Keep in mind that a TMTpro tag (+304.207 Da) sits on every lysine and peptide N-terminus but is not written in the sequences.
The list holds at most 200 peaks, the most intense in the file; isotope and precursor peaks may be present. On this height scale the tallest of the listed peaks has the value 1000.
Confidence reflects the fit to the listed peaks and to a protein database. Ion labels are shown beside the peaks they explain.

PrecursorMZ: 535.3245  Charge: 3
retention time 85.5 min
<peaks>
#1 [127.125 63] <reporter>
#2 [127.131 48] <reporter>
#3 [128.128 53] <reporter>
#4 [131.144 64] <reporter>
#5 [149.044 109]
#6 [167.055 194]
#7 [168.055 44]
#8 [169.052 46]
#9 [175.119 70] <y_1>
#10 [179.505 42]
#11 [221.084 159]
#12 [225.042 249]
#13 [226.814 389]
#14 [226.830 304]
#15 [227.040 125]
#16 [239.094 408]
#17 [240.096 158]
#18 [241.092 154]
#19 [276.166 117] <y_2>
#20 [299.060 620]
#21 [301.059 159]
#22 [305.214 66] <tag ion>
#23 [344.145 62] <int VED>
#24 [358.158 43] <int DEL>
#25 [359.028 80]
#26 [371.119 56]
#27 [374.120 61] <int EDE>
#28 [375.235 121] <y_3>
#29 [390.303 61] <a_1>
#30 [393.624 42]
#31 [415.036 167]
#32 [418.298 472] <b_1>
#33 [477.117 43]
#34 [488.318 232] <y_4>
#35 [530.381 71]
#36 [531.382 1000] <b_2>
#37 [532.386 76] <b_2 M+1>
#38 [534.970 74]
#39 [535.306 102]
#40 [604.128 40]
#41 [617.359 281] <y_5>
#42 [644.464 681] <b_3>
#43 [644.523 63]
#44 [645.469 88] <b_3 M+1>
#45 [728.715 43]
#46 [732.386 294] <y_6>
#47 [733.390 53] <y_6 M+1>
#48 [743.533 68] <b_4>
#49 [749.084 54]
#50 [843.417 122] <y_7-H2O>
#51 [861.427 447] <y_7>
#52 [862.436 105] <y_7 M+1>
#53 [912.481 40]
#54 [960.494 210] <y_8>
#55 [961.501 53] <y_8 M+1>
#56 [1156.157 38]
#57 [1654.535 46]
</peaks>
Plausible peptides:
1. ILIVEDELVTR (prob. 0.99)
Monoisotopic mass: 1602.9517 Da
Intensity explained: 55%
Cleavages seen: 10 of 10
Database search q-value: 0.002
Measured neutral mass: 1602.952 Da
Termini: one end was not made by the enzyme

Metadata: Proteins were digested with trypsin. Source instrument: Orbitrap Fusion Lumos.